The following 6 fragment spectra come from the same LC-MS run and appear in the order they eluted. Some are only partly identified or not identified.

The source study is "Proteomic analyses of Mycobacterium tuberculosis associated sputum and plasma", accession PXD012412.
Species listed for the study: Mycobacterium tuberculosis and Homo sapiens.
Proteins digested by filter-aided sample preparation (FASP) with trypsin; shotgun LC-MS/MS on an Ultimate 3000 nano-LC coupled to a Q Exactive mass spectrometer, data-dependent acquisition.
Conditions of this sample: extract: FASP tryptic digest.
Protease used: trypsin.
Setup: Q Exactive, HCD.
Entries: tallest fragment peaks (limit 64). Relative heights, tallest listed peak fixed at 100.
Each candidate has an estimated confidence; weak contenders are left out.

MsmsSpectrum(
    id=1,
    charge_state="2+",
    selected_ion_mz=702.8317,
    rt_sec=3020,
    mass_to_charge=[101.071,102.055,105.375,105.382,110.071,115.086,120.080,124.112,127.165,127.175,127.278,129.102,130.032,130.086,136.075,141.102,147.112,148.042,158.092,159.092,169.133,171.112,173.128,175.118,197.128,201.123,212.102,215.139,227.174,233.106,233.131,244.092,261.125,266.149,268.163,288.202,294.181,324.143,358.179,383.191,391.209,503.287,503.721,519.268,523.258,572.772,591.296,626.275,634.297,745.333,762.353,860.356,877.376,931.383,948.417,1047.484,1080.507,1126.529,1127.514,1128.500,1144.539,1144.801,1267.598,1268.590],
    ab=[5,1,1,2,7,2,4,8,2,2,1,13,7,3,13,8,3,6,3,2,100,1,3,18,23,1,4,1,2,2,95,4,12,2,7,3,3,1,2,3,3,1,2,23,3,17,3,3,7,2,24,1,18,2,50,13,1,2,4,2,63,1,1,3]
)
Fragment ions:
mz,ion
101.07,immonium Q
158.09,y1-NH3
171.11,int. VA
175.12,y1
197.13,b2-CH4SO
233.13,a2
244.09,int. DQ
261.13,b2
268.16,int. PVA
288.20,y2
294.18,b3-CH4SO
358.18,b3
383.19,int. PVAD
391.21,y3
519.27,y4
572.77,y10 2+
626.28,int. PVADQD
634.30,y5
745.33,y6-NH3
762.35,y6
860.36,y7-NH3
877.38,y7
931.38,y8-NH3
948.42,y8
1047.48,y9
1126.53,y10-H2O
1127.51,y10-NH3
1144.54,y10
Proposed peptide: M[Oxidation]LPVADQDQCIR, probability 99%
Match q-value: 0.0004; Protein's organism: Homo sapiens; Peptide ends: one end was not made by the enzyme

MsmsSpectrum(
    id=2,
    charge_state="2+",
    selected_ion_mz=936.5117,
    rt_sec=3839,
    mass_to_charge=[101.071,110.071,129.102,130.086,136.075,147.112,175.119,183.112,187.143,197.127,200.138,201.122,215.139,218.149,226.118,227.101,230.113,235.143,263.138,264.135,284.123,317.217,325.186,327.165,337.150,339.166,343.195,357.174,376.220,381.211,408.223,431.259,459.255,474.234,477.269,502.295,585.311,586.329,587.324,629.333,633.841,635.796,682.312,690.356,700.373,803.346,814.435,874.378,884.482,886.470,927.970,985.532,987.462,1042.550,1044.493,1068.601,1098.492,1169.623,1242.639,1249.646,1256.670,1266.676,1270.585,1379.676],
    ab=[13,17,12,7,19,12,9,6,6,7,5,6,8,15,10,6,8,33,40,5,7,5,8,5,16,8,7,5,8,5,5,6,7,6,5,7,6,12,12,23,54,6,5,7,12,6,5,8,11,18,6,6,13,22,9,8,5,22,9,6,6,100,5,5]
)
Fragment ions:
mz,ion
101.07,immonium Q
175.12,y1
226.12,b2
585.31,y5
690.36,b6-NH3
Proposed peptide: PQDPRLKTPPRPQGQR at M+1, probability 25%; QKANIFVPSSSPVVNQR at M+1, probability 5%; another sequence or form, probability 70%

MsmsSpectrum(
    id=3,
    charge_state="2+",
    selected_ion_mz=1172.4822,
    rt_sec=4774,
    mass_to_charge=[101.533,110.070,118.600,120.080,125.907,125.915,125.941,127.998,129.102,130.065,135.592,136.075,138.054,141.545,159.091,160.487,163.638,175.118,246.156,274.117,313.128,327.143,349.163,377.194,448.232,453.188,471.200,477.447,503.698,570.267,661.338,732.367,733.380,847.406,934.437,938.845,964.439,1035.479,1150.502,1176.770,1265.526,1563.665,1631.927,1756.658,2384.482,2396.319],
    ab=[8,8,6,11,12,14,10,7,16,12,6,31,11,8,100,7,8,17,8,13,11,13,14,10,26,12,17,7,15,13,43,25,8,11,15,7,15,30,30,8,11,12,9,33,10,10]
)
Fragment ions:
mz,ion
159.09,immonium W
175.12,y1
274.12,int. SW
313.13,b3-H2O
349.16,y2
448.23,y3
471.20,b5-H2O
570.27,b6-H2O
661.34,y5
732.37,y6
847.41,y7
934.44,y8
1035.48,y9
1150.50,y10
1756.66,y15
Proposed peptide: GSWGTVCDDSWDTSDANVVC[Propionamide]R, probability 40%; another sequence or form, probability 60%

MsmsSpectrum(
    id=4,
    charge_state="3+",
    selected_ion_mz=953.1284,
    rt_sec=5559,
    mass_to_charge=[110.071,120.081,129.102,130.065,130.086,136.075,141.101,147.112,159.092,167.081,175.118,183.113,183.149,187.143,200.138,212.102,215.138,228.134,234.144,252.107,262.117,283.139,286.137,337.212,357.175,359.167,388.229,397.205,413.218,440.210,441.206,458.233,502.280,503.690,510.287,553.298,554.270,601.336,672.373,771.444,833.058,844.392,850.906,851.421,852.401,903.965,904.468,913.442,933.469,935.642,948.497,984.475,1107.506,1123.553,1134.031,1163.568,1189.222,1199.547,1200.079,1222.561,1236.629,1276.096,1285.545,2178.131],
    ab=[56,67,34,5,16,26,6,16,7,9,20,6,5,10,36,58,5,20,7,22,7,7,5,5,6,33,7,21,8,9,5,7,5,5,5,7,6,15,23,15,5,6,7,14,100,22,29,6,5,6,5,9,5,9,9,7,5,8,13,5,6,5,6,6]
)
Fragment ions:
mz,ion
110.07,immonium H
120.08,immonium F
175.12,y1
252.11,b3
283.14,int. APN
359.17,int. PNF
388.23,y3
554.27,b12-H2O 2+
601.34,y5
672.37,y6
771.44,y7
852.40,b17 2+
1222.56,b13-NH3
Proposed peptide: GGHFCGATLIAPNFVMSAAHCVANVNVR at M+1, probability 80%; another sequence or form, probability 20%

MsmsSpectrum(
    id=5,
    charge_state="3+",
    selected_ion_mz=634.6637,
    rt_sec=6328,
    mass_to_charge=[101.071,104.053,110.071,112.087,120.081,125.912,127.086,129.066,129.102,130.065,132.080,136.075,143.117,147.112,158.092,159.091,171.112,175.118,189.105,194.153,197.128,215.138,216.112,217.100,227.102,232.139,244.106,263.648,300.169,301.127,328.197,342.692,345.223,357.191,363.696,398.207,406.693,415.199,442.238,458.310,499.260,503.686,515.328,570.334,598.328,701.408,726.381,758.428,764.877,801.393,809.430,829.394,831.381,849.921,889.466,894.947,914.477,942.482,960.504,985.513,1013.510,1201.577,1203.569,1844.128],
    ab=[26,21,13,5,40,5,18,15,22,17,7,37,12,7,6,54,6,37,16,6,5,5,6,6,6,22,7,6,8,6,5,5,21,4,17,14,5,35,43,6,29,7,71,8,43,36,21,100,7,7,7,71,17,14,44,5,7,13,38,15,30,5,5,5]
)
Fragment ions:
mz,ion
101.07,immonium Q
104.05,immonium M
112.09,immonium R-NH3
127.09,b2-NH3 2+
143.12,int. LG-CO
158.09,y1-NH3
159.09,immonium W
171.11,int. LG
175.12,y1
189.11,int. CL-CO
216.11,int. GW-CO
217.10,int. CL
232.14,y2
244.11,int. GW
301.13,int. GWG
328.20,y3-NH3
342.69,y6-NH3 2+
345.22,y3
357.19,int. WGL
363.70,b7 2+
415.20,b8 2+
442.24,b4
458.31,y4
499.26,b5
515.33,y5
570.33,a6
598.33,b6
701.41,y6
726.38,b7
758.43,y7
829.39,b8
889.47,y8
914.48,a9
942.48,b9
960.50,y9
985.51,a10
1013.51,b10
1201.58,b12
Proposed peptide: RLGN[Deamidated]GVQCLAMGWGLLGR, probability 90%
Protein's organism: Homo sapiens

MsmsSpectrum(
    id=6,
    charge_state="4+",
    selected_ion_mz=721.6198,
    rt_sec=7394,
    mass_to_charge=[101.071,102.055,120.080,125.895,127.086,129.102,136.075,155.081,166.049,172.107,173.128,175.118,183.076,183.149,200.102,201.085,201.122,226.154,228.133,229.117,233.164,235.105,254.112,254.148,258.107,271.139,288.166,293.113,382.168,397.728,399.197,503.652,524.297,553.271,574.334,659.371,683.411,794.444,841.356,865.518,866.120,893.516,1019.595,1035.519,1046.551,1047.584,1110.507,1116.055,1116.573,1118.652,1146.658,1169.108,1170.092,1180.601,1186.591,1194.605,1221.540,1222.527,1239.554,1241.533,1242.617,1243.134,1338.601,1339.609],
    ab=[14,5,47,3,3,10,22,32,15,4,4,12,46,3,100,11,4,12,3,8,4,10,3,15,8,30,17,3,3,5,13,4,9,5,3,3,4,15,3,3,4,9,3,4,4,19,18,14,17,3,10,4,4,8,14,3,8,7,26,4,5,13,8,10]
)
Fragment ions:
mz,ion
101.07,immonium Q
129.10,y1-H2O
172.11,a2
183.08,b2-NH3
200.10,b2
271.14,int. QAA
382.17,b4-NH3
399.20,b4
553.27,b6-H2O
1116.57,b22 2+
1180.60,b24 2+
Proposed peptide: AQQAATWLSVQQTSHKALGPAGGAAMSSK at M+1, probability 60%; another sequence or form, probability 40%